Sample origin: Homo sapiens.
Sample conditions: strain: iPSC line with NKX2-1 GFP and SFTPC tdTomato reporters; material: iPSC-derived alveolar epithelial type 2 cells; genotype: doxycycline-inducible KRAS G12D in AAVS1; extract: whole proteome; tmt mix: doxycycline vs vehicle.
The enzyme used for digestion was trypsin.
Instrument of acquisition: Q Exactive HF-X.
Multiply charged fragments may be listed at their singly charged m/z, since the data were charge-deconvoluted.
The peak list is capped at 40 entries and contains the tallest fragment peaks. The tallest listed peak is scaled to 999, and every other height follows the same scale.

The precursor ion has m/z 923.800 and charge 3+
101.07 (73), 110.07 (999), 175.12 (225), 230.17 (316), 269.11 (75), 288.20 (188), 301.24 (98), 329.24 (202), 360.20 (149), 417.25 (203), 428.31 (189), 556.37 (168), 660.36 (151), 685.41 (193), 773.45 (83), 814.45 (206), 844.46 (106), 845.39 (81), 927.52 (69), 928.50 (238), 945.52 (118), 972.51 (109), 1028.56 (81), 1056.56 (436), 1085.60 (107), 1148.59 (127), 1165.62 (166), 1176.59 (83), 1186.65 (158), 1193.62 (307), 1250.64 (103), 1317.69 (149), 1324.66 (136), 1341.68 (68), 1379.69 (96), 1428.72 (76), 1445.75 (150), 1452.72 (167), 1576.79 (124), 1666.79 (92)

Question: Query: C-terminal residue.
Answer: R, that is, arginine.

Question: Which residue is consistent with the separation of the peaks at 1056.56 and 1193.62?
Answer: Peak-to-peak difference 137.06; matches histidine (H), residue mass 137.06.

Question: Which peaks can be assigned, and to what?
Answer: 175.12 [y(1)] | 288.20 [y(2)] | 417.25 [y(3)] | 844.46 [y(7)] | 972.51 [y(8)] | 1085.60 [y(9)] | 1186.65 [y(10)] | 1317.69 [y(11)] | 1445.75 [y(12)] | 1576.79 [y(13)] | 329.24 [b(1)] | 428.31 [b(2)] | 556.37 [b(3)] | 685.41 [b(4)] | 814.45 [b(5)] | 928.50 [b(6)] | 1056.56 [b(7)] | 1193.62 [b(8)] | 1324.66 [b(9)] | 1452.72 [b(10)] | 1428.72 [y(12)-NH3] | 1176.59 [b(8)-NH3] | 1666.79 [b(12)-H2O] | 301.24 [a(1)] | 1028.56 [a(7)] | 1165.62 [a(8)] | 269.11 [internal-HM] | 101.07 [immonium Q] | 110.07 [immonium H] | 230.17 [tag ion]

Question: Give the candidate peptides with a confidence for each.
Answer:
1) [+229.1629]-VVQEENQHMQMTIQALQDELR (prob. 0.99)

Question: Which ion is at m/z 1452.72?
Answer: You are looking at b(10) at m/z 1452.72, which corresponds to the first 10 residues (VVQEENQHMQ), charge 1+.

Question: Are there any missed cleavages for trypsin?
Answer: The peptide contains none.